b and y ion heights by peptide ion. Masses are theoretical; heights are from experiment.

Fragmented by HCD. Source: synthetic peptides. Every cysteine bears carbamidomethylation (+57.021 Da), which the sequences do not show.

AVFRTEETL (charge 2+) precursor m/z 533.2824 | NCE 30
132.10 54 y(1)
171.11 36 b(2)
233.15 54 y(2)
362.19 2 y(3)
417.21 6 b(7) 2+
467.74 6 b(8) 2+
474.28 7 b(4)
575.33 4 b(5)
704.37 31 b(6)
748.38 10 y(6)
833.42 100 b(7)
895.45 79 y(7)
934.46 52 b(8)
994.52 3 y(8)

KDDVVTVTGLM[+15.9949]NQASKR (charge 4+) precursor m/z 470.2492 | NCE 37
175.12 72 y(1)
244.13 51 b(2)
295.17 3 y(5) 2+
303.21 13 y(2)
329.67 3 b(6) 2+
352.20 11 y(6) 2+
359.16 30 b(3)
379.21 3 b(7) 2+
390.25 49 y(3)
425.71 43 y(7) 2+
429.73 4 b(8) 2+
458.22 92 b(4)
461.28 79 y(4)
482.26 27 y(8) 2+
510.77 44 y(9) 2+
557.29 57 b(5)
561.29 60 y(10) 2+
589.34 39 y(5)
610.82 4 y(11) 2+
658.34 44 b(6)
661.35 6 y(12) 2+
703.38 100 y(6)
757.41 12 b(7)
850.42 31 y(7)
852.44 4 b(16) 2+
858.46 9 b(8)
963.50 3 y(8)
1020.53 8 y(9)
1121.57 6 y(10)

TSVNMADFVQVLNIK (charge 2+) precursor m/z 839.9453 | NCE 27
147.11 10 y(1)
189.09 16 b(2)
260.20 11 y(2)
288.16 7 b(3)
374.24 35 y(3)
402.20 25 b(4)
487.32 36 y(4)
533.24 19 b(5)
586.39 21 y(5)
604.28 7 b(6)
696.37 4 y(12) 2+
714.45 44 y(6)
719.30 6 b(7)
745.91 5 y(13) 2+
813.52 36 y(7)
866.37 5 b(8)
960.59 36 y(8)
965.44 5 b(9)
1075.61 79 y(9)
1093.50 3 b(10)
1146.65 100 y(10)
1192.57 6 b(11)
1277.69 35 y(11)
1305.65 2 b(12)
1391.74 37 y(12)
1490.80 3 y(13)

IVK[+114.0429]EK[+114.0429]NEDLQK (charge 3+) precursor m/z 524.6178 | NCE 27
147.11 8 y(1)
213.16 22 b(2)
275.17 4 y(2)
388.26 7 y(3)
413.74 3 b(5) 2+
455.30 4 b(3)
470.76 2 b(6) 2+
494.76 6 y(7) 2+
503.28 8 y(4)
535.29 1 b(7) 2+
559.28 5 y(8) 2+
584.34 1 b(4)
592.80 2 b(8) 2+
632.33 7 y(5)
649.34 2 b(9) 2+
680.35 100 y(9) 2+
713.37 2 b(10) 2+
729.88 37 y(10) 2+
746.37 12 y(6)
988.51 2 y(7)
1117.55 2 y(8)

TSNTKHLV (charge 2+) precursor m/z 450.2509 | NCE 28
118.09 19 y(1)
189.09 75 b(2)
231.17 71 y(2)
335.17 22 b(6) 2+
356.21 37 y(6) 2+
368.23 100 y(3)
391.71 60 b(7) 2+
399.73 91 y(7) 2+
496.32 34 y(4)
532.27 11 b(5)
597.37 53 y(5)
669.33 55 b(6)
711.41 86 y(6)
782.42 21 b(7)
798.45 34 y(7)

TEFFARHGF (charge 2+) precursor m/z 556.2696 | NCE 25
223.11 14 y(2)
231.10 83 b(2)
360.17 9 y(3)
367.69 11 y(6) 2+
378.17 28 b(3)
441.22 98 y(7) 2+
445.22 23 b(7) 2+
473.73 35 b(8) 2+
505.75 16 y(8) 2+
516.27 15 y(4)
587.30 35 y(5)
734.37 56 y(6)
752.37 13 b(6)
881.44 100 y(7)
889.43 13 b(7)

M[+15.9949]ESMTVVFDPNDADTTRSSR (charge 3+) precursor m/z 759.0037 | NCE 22
277.09 35 b(2)
364.12 18 b(3)
495.16 6 b(4)
596.21 12 b(5)
610.29 71 y(11) 2+
667.80 18 y(12) 2+
695.27 12 b(6)
741.33 76 y(13) 2+
790.87 100 y(14) 2+
840.40 59 y(15) 2+
890.93 76 y(16) 2+
956.45 35 y(17) 2+
999.96 59 y(18) 2+
1064.48 6 y(19) 2+

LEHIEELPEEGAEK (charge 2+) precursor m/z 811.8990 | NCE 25
147.11 11 y(1)
380.19 44 b(3)
404.21 11 y(4)
493.28 33 b(4)
533.26 6 y(5)
622.32 22 b(5)
690.84 100 y(12) 2+
751.36 22 b(6)
759.35 61 y(7)
864.45 39 b(7)
872.44 22 y(8)
1001.48 22 y(9)
1090.54 6 b(9)
1130.52 56 y(10)
1243.61 33 y(11)

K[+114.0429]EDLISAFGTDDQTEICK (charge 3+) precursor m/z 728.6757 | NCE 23
147.11 22 y(1)
307.14 65 y(2)
357.20 2 b(5) 2+
372.19 8 b(2)
389.69 3 y(6) 2+
400.71 6 b(6) 2+
420.23 31 y(3)
436.23 9 b(7) 2+
447.21 2 y(7) 2+
487.21 3 b(3)
504.72 7 y(8) 2+
509.76 12 b(8) 2+
538.27 12 b(9) 2+
549.27 21 y(4)
555.24 19 y(9) 2+
583.75 24 y(10) 2+
588.80 13 b(10) 2+
600.30 17 b(4)
646.31 6 b(11) 2+
650.32 30 y(5)
657.29 40 y(11) 2+
692.81 7 y(12) 2+
703.83 3 b(12) 2+
713.38 50 b(5)
736.32 9 y(13) 2+
767.85 4 b(13) 2+
778.38 15 y(6)
792.86 2 y(14) 2+
800.41 23 b(6)
818.38 6 b(14) 2+
871.45 100 b(7)
882.90 7 b(15) 2+
893.40 31 y(7)
939.44 3 b(16) 2+
1008.43 41 y(8)
1018.52 30 b(8)
1075.54 13 b(9)
1109.48 23 y(9)
1166.50 55 y(10)
1176.59 3 b(10)
1313.57 8 y(11)
1406.64 1 b(12)